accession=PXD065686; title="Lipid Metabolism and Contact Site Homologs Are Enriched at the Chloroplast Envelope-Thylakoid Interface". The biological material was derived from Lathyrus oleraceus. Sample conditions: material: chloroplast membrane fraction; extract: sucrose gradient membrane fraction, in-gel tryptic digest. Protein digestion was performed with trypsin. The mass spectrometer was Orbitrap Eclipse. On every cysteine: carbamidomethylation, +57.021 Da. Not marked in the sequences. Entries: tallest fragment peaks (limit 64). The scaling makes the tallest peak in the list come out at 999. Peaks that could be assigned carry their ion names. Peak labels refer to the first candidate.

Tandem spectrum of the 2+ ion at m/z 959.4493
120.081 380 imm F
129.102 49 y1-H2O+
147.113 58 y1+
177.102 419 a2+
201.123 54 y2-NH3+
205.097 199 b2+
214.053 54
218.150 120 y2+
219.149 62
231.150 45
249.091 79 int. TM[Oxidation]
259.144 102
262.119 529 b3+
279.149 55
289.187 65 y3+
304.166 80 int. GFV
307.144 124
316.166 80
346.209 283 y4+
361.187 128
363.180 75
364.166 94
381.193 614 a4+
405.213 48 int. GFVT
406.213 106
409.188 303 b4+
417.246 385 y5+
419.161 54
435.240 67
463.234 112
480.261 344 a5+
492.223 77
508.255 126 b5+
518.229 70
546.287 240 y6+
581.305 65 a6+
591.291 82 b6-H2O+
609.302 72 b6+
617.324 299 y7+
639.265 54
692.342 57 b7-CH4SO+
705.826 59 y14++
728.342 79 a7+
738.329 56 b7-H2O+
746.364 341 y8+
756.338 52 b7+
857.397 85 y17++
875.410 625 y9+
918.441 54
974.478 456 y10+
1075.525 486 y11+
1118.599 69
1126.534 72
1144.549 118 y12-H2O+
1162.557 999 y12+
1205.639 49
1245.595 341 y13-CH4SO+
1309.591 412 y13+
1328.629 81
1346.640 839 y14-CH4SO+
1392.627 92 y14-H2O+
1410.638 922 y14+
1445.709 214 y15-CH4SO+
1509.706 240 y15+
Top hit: GFGFVTM[Oxidation]STVEEAEAGAAK (0.99)
Modified residues: oxidation on M7
Formula: C83H128N20O30S
Explained intensity: 87%
Cleavages seen: 17 of 18
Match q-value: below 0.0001
Precursor neutral mass: 1916.884 Da